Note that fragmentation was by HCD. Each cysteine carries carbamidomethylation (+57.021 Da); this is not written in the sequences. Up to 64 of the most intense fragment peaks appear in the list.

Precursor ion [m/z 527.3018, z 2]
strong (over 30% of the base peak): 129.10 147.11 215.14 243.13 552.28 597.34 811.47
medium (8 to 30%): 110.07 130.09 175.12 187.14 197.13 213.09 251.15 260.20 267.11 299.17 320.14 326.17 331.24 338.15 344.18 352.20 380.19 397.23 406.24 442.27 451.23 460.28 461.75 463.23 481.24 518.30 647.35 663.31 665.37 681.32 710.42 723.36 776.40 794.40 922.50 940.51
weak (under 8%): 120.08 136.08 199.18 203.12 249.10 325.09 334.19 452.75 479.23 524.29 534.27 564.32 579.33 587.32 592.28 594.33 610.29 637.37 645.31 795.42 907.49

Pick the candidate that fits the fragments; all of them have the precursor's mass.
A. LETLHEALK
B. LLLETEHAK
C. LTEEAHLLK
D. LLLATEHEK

Answer: A
b and y ion matches: 16 for A, 3 for B, 9 for C and 3 for D.

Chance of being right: 0.99
Fragment ions: 215.14 = a2+ | 811.47 = y7+ | 597.34 = y5+ | 243.13 = b2+ | 129.10 = y1-H2O+ | 147.11 = y1+ | 130.09 = y1-NH3+ | 460.28 = y4+ | 710.42 = y6+ | 110.07 = Imm-H | 940.51 = y8+ | 331.24 = y3+ | 794.40 = b7+ | 451.23 = int LHEA | 481.24 = int ETLH | 461.75 = y8-H2O++ | 344.18 = b3+ | 267.11 = int HE | 338.15 = int HEA | 320.14 = int HEA-H2O | 299.17 = y5++ | 406.24 = y7++ | 326.17 = b3-H2O+ | 260.20 = y2+ | 776.40 = b7-H2O+ | 442.27 = y4-H2O+ | 352.20 = int TLH | 723.36 = b6+ | 518.30 = precursor-H2O++ | 922.50 = y8-H2O+ | 251.15 = int LH | 397.23 = y7-H2O++ | 380.19 = int LHE | 579.33 = y5-H2O+ | 594.33 = b5+ | 334.19 = int TLH-H2O | 907.49 = b8+ | 249.10 = int HE-H2O